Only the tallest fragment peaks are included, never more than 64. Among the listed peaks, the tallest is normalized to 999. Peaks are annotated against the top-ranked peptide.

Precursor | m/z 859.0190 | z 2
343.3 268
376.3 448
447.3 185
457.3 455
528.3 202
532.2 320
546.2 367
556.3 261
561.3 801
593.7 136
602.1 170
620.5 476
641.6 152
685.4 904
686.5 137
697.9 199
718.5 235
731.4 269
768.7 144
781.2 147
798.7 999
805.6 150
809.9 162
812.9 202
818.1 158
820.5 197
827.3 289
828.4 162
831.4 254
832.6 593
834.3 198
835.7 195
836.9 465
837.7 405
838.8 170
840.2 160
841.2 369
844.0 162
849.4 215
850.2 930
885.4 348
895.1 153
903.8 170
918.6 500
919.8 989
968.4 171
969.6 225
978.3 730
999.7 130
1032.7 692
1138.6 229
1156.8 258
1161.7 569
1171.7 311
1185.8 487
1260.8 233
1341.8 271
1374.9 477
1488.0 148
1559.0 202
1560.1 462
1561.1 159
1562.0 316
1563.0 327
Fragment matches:
m/z 376.3: y1 +K(tmt)
m/z 561.3: y3 +GQ
m/z 731.4: y4 +K(ac)
m/z 832.6: y5 +T
m/z 919.8: y6 +S
m/z 1032.7: y7 +L
m/z 1161.7: y8 +E
m/z 1260.8: y9 +V
m/z 1374.9: y10 +N
m/z 343.3: b1 +(tmt)-I
m/z 457.3: b2 +N
m/z 556.3: b3 +V
m/z 685.4: b4 +E
m/z 798.7: b5 +L
m/z 885.4: b6 +S
m/z 1156.8: b8 +TK(ac)
m/z 1341.8: b10 +GQ
m/z 968.4: b7-18
m/z 969.6: b7-17
m/z 1138.6: b8-18
m/z 528.3: a3
m/z 850.2: parent-18^2
m/z 686.5: b4 M+1
Proposed peptides:
  (tmt)-INVELSTK(ac)GQK(tmt), probability 99%
Theoretical neutral mass: 1716.0187 Da; Error: +2.7 ppm; Matched intensity: 50%; Bond coverage: 9 of 10; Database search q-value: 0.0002; Source protein: RNA-binding protein 14 (RBM14, Q96PK6); Residues: 142-152; Neutral mass: 1716.023 Da; Stretches of unproven order: G9-Q10

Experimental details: The sample under study is from Homo sapiens. Recorded for this sample: material: cells; health: high grade serous ovarian cancer; extract: acetyl-lysine peptide enrichment (acetylome); multiplexed conditions: cell line pairs (platinum-sensitive and resistant), carboplatin 8 h, 24 h or vehicle, plus bridge channel. Digestion was done with trypsin. Instrument used: Orbitrap Fusion. Fragmentation used: CID. The fragment scans are low resolution (about ±0.5 m/z).